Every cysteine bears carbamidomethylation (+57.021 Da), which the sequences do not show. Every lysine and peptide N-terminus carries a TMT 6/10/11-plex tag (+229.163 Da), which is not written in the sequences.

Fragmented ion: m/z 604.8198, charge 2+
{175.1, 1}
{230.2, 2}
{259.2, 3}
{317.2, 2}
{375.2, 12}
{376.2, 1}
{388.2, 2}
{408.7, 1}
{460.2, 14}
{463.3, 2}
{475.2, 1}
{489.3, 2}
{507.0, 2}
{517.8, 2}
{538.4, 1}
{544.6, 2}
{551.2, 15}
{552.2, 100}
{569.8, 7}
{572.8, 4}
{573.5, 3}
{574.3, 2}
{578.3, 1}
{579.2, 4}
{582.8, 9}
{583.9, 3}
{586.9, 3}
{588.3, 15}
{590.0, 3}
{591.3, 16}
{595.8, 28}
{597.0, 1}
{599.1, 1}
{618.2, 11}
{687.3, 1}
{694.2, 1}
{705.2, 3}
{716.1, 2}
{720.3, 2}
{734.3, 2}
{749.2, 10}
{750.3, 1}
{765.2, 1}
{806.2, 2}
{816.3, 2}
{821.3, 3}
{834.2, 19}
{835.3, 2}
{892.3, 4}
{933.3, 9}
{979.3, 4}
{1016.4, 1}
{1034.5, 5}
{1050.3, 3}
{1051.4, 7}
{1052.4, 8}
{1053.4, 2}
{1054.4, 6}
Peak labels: 595.8 prec-H2O^2 | 834.2 b6 | 591.3 y5 | 375.2 y3 | 618.2 b4 | 933.3 b7 | 1034.5 b8 | 892.3 y8 | 705.2 b5 | 821.3 y7 | 835.3 b6 isotope | 816.3 b6-H2O | 388.2 b2 | 317.2 b1 | 574.3 y5-NH3 | 376.2 y3 isotope
Top candidate: SATESEVTR
Match confidence: 0.99
Other contenders: -
Calculated monoisotopic mass: 1207.6247 Da
Precursor mass error: +0.3 ppm
Bonds covered: 7 of 8
Protein's organism: Mus musculus
Termini: one end was not made by the enzyme

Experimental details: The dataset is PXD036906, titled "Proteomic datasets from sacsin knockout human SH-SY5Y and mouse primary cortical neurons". Species of origin: Mus musculus. Cleaved with trypsin. Method used for fragmentation: CID. MS2 resolution: low (0.5 m/z tolerance).